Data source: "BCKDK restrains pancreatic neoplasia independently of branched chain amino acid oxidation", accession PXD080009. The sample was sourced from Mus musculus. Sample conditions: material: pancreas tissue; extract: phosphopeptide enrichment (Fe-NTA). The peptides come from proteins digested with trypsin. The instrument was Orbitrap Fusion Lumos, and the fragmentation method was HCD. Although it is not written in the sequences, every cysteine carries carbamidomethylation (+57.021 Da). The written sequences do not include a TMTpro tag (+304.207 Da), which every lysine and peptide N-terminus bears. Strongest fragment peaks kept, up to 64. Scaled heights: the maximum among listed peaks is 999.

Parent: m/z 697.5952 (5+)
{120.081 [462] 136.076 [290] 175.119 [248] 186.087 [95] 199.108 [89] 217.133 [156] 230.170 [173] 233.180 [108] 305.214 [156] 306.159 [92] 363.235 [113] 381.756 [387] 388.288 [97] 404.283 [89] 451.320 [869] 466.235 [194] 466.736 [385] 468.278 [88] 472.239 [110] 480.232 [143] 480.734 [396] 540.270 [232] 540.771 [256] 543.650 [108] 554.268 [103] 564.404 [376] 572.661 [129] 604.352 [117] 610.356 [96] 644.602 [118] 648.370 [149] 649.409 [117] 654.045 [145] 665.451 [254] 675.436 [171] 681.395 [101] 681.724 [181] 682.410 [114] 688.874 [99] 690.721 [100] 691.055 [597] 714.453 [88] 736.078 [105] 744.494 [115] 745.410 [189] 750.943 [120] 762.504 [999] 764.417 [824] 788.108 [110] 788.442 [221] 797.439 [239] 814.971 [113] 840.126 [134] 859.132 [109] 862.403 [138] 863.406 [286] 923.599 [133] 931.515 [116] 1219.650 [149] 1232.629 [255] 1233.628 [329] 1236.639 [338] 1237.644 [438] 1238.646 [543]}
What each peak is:
451.320	y1 +K
564.404	y2 +I
665.451	y3 +T
762.504	y4 +P
381.756	y4(2+)
404.283	b1 +V
931.515	b7
682.410	b8(2+) +K
750.943	b9(2+) +H
814.971	b10(2+) +Q
543.650	b10(3+)
572.661	b11(3+) +S
610.356	b12(3+) +L
648.370	b14(3+) +GG
691.055	b15(3+) +Q
745.410	b16(3+) +Y
764.417	b17(3+) +G
797.439	b18(3+) +V
840.126	b19(3+) +Q
859.132	b20(3+) +G
744.494	y4-18
186.087	int. NA
199.108	int. PT
120.081	F immonium
136.076	Y immonium
305.214	tag ion
Assignment: VGAVNADKHQSLGGQYGVQGFPTIK
Confidence: 0.99
Modified residues: only the fixed ones; Elemental formula: C138[13C]21H254N36[15N]6O44; Monoisotopic mass: 3482.9456 Da; Error: -1.7 ppm; Bond coverage: 18 of 24; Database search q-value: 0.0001; Source protein: Protein disulfide-isomerase A6 (Pdia6, Q922R8); Residues: 78-102; Measured neutral mass: 3482.940 Da; Order not shown by the fragments: G2-D7